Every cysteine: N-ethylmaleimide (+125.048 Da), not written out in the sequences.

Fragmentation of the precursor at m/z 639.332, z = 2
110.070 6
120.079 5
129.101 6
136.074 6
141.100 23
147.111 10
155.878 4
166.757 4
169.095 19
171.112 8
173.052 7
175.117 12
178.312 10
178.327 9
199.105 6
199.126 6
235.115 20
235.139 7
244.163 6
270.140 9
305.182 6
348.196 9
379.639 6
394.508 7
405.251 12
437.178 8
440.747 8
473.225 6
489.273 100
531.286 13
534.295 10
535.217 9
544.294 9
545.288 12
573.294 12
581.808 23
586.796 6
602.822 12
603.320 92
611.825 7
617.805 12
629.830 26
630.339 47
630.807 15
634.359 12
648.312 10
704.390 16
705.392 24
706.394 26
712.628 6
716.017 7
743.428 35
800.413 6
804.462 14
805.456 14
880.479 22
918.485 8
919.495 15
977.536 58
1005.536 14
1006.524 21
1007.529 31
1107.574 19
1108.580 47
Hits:
#1 DGQPHIVLNER: 0.99
Theoretical neutral mass: 1276.6524 Da
Intensity explained: 37%
Backbone bonds with an ion: 8 of 10
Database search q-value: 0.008
Protein match: Glucosidase 2 subunit beta (FGENESH: predicted gene_12.93, A0A0K3CMZ7)
Precursor neutral mass: 1276.649 Da
Interpreted peaks:
mz,ion
489.273,y8++
977.536,y8+
630.339,y5+
743.428,y6+
581.808,y10++
880.479,y7+
630.807,precursor-NH3++
531.286,y4+
175.117,y1+
573.294,y10-NH3++
535.217,b5+
348.196,internal PHI
544.294,y9-H2O++
440.747,y7++
173.052,b2+
110.070,Imm-H

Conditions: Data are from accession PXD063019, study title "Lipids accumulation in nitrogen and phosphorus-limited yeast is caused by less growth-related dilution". The study covers Yarrowia lipolytica and Rhodotorula toruloides. The study tests whether lipid accumulation in nitrogen- or phosphorus-limited oleaginous yeasts comes from higher lipid biosynthetic flux or from less dilution by growth, using 13C-glucose tracing and quantitative proteomics in Rhodotorula toruloides and Yarrowia lipolytica. These runs are label-free, absolute-quantification proteomics of R. toruloides lysate spiked with the UPS2 standard and fractionated by reverse-phase HPLC. Recorded for this sample: strain: IFO0880; material: cells; method: label-free data-dependent acquisition, Orbitrap Fusion Lumos. The protein sample was treated with trypsin for digestion. Fragmentation | HCD.